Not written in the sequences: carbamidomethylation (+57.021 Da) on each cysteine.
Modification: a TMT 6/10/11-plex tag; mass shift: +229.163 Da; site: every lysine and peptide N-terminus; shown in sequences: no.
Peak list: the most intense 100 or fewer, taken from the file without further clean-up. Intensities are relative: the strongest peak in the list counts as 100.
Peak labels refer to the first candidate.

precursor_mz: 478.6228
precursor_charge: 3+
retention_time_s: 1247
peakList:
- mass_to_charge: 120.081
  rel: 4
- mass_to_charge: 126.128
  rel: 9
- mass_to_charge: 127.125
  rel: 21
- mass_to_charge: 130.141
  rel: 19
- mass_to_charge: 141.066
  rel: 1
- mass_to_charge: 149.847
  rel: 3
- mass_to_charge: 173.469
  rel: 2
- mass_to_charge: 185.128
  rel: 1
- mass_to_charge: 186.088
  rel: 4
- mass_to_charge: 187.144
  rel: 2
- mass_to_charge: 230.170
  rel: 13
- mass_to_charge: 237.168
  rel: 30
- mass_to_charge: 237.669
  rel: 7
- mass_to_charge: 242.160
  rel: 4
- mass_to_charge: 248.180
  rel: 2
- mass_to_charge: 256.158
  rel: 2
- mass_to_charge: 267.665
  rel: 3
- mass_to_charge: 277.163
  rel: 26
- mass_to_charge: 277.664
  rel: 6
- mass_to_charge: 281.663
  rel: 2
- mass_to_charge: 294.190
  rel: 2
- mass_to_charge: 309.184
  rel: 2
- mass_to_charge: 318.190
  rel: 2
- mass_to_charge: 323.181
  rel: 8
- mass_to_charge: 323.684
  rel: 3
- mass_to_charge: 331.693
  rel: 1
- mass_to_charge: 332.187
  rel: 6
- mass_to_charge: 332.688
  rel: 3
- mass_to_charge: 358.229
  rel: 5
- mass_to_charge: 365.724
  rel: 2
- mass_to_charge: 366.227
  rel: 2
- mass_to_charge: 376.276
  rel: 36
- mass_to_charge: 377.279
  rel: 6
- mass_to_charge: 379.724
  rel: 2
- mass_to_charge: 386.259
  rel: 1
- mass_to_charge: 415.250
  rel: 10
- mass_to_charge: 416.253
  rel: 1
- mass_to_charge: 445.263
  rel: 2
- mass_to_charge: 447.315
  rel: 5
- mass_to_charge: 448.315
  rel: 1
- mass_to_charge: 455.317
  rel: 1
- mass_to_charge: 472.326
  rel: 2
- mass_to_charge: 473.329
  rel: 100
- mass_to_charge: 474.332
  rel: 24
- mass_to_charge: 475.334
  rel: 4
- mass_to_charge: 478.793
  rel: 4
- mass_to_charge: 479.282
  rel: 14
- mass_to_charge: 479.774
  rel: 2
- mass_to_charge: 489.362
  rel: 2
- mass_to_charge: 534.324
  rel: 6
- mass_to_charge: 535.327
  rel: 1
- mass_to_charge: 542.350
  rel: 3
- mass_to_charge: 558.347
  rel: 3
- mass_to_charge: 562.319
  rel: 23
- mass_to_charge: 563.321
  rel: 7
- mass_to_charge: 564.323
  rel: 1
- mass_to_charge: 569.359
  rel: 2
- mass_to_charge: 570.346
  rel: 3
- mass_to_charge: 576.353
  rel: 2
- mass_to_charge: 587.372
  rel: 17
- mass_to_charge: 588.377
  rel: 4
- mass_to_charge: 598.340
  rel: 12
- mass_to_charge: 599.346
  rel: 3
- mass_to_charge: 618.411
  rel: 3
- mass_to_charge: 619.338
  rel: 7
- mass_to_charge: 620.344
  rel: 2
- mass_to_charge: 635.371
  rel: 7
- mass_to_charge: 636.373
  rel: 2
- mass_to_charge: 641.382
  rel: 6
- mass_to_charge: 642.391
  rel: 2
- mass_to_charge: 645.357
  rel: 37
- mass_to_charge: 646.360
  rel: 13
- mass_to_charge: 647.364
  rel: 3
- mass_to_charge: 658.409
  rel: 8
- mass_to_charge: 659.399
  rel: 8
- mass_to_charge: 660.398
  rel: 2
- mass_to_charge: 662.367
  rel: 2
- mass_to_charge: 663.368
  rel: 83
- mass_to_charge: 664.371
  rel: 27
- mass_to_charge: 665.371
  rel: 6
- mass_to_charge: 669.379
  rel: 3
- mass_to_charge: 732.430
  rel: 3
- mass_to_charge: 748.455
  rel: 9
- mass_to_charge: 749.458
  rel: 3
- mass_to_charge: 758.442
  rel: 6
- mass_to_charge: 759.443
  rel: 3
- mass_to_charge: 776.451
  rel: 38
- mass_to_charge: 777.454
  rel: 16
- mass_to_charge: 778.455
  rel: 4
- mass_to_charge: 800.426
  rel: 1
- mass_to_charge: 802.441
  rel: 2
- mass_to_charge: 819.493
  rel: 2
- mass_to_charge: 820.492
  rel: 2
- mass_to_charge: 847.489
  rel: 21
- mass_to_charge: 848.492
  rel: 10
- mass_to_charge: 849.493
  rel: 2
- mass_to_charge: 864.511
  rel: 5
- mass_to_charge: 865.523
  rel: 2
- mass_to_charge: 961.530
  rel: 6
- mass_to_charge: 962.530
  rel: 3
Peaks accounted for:
120.081	imm. F
126.128	tag reporter
127.125	tag reporter
130.141	tag reporter
185.128	internal LA
186.088	internal AN
230.170	whole tag
237.168	y(2)++
237.669	y(2)++ M+1
294.190	y(3)++
358.229	b(1)
376.276	y(1)
377.279	y(1) M+1
415.250	b(2)
416.253	b(2) M+1
455.317	y(2)-H2O
473.329	y(2)
474.332	y(2) M+1
475.334	y(2) M+2
534.324	a(3)
535.327	a(3) M+1
562.319	b(3)
563.321	b(3) M+1
564.323	b(3) M+2
569.359	y(3)-H2O
570.346	y(3)-NH3
587.372	y(3)
588.377	y(3) M+1
635.371	a(4)
636.373	a(4) M+1
641.382	y(4)-NH3
642.391	y(4)-NH3 M+1
645.357	b(4)-H2O
646.360	b(4)-H2O M+1
647.364	b(4)-H2O M+2
658.409	y(4)
663.368	b(4)
664.371	b(4) M+1
665.371	b(4) M+2
748.455	a(5)
749.458	a(5) M+1
758.442	b(5)-H2O
759.443	b(5)-H2O M+1
776.451	b(5)
777.454	b(5) M+1
778.455	b(5) M+2
819.493	a(6)
820.492	a(6) M+1
847.489	b(6)
848.492	b(6) M+1
849.493	b(6) M+2
961.530	b(7)
962.530	b(7) M+1
Best hit: QGFTLANPK
Confidence in the match: 99%
Mass error: +1.5 ppm
Matched intensity: 79%
Protein: Bardet-biedl syndrome 7 protein (CHLRE_01g043750v5, A0A2K3E7K9)
Location: 234-242
Observed mass: 1432.847 Da
Order taken from the database: none

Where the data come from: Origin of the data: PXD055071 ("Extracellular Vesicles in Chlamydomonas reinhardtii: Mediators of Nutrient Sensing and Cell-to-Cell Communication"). Sample origin: Chlamydomonas reinhardtii. Recorded for this sample: material: extracellular vesicles from culture medium. The sample was digested using trypsin. Peptides were fragmented with HCD and the spectra were recorded on Orbitrap Fusion.